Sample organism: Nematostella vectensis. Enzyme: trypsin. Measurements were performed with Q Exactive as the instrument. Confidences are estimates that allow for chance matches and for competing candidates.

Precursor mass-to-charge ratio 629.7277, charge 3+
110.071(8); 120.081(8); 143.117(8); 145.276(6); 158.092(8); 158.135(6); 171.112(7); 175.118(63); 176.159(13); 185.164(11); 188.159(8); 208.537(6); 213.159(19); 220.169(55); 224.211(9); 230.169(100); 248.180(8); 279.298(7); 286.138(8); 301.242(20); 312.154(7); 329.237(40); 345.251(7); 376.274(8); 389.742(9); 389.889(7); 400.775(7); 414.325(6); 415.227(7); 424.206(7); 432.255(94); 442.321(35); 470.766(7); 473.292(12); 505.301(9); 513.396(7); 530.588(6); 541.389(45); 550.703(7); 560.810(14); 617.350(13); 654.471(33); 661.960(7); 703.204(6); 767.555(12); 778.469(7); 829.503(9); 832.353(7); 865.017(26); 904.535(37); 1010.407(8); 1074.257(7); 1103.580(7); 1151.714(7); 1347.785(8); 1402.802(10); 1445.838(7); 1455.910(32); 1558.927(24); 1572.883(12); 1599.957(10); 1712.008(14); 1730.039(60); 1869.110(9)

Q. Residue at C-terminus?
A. Arginine, R.

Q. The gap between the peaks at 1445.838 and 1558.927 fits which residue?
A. Gap of 113.089 observed, consistent with residue mass 113.084 for leucine or isoleucine (L/I).

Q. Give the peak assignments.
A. 143.117 = internal GL-CO; 158.092 = y1-NH3; 171.112 = internal GL; 175.118 = y1; 185.164 = internal LV-CO; 213.159 = internal LV; 230.169 = cleaved tag; 301.242 = a1; 329.237 = b1; 414.325 = a2; 415.227 = y4-NH3; 432.255 = y4; 442.321 = b2; 473.292 = internal DK(tmt); 513.396 = a3; 541.389 = b3; 560.810 = y8++; 617.350 = y9++; 654.471 = b4; 767.555 = b5; 904.535 = y6; 1103.580 = y8-NH3; 1445.838 = y11; 1455.910 = b9; 1558.927 = y12; 1599.957 = b11

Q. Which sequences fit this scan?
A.
1. (tmt)-VLVLITDK(tmt)DSGLR | 0.99

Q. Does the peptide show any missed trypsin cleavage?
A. 1, namely after K8.

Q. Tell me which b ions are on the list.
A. b1, b2, b3, b4, b5, b9 and b11.